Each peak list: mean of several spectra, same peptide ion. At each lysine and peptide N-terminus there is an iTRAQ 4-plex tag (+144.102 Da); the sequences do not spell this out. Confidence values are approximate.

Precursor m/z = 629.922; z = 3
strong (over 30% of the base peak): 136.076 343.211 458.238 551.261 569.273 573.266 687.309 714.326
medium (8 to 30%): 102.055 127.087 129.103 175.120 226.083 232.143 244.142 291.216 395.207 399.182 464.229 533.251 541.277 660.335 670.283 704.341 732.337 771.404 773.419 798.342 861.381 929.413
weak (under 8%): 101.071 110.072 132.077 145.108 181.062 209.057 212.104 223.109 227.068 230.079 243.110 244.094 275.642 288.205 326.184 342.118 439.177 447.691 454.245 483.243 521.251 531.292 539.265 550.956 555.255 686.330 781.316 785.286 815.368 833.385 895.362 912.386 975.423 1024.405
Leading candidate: SYSSYENQNDDVS[+79.9663]R [firm, 99%]
PTMs: phosphorylation on S13 | Bond coverage: 9 of 13 | Stretches of unproven order: N9-V12
Matched peaks: [(101.07, "Imm-Q"), (102.06, "Imm-E"), (136.08, "Imm-Y"), (145.11, "cleaved tag"), (175.12, "y1+"), (226.08, "int. EN-H2O"), (230.08, "int. ND"), (232.14, "b1+"), (243.11, "int. NQ"), (244.09, "int. EN"), (244.14, "y2-H3PO4+"), (342.12, "y2+"), (343.21, "y3-H3PO4+"), (395.21, "b2+"), (454.25, "a3+"), (458.24, "y4-H3PO4+"), (464.23, "b3-H2O+"), (541.28, "a4+"), (551.26, "b4-H2O+"), (569.27, "b4+"), (573.27, "y5-H3PO4+"), (687.31, "y6-H3PO4+"), (704.34, "a5+"), (714.33, "b5-H2O+"), (732.34, "b5+"), (785.29, "y6+"), (815.37, "y7-H3PO4+"), (833.39, "a6+"), (861.38, "b6+"), (929.41, "y8-H3PO4+"), (975.42, "b7+")]

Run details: The sample derives from Plasmodium falciparum. The spectra were recorded with HCD fragmentation.